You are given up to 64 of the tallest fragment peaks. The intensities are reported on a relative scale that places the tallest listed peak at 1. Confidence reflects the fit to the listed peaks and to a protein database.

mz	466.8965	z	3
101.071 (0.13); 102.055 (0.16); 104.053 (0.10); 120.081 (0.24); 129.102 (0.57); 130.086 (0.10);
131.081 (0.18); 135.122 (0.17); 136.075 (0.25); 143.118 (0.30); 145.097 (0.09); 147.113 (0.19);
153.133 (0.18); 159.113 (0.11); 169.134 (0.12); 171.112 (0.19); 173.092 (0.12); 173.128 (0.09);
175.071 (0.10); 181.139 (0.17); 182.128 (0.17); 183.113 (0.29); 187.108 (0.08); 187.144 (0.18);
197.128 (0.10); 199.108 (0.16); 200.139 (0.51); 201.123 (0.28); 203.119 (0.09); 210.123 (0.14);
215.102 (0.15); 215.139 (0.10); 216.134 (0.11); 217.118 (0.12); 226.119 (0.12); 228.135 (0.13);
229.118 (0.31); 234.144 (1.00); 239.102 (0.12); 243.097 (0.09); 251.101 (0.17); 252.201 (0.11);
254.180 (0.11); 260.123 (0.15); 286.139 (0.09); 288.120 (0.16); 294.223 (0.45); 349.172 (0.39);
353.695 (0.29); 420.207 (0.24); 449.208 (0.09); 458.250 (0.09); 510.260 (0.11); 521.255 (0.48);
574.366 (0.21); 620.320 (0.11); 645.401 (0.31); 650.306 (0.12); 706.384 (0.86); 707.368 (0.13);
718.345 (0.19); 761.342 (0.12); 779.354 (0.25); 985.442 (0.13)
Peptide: VADKDYSVTAN(+0.98)SK [confident]
Modifications: deamidation on N11; Chemical formula: C59H95N15O24; Theoretical neutral mass: 1397.6674 Da; Mass error: +0.2 ppm; Share of listed intensity explained: 39%; Protein match: L-lactate dehydrogenase B chain (LDHB, P07195); Taxon: Homo sapiens; Measured neutral mass: 1397.668 Da
Annotated peaks:
| m/z | ion |
|---|---|
| 234.144 | y_2 |
| 129.102 | y_1-H2O |
| 521.255 | y_5 |
| 349.172 | y_3 |
| 143.118 | a_2 |
| 779.354 | b_7 |
| 136.075 | Imm-Y |
| 420.207 | y_4 |
| 147.113 | y_1 |
| 171.112 | b_2 |
| 288.120 | internal TAN(+0.98) |
| 199.108 | b_4-NH3^2 |
| 985.442 | y_9 |
| 761.342 | b_7-H2O |
| 650.306 | y_12^2 |
| 217.118 | y_2-NH3 |
| 620.320 | y_6 |
| 216.134 | y_2-H2O |
| 130.086 | y_1-NH3 |
| 286.139 | b_3 |

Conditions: The sample analysed here came from Homo sapiens. Sample conditions: run type: fraction series; material: primary fibroblasts, quiescent; genotype: mixed 1:1: Atg5 knockout and wild type with vector; method: SILAC 13C6 Arg/Lys heavy (wild type) vs light (Atg5-/-), high-pH fractionation, Q Exactive; silac mix: heavy wild type plus vector, light Atg5-/-; fraction: fraction 1. Fragmentation was carried out by HCD.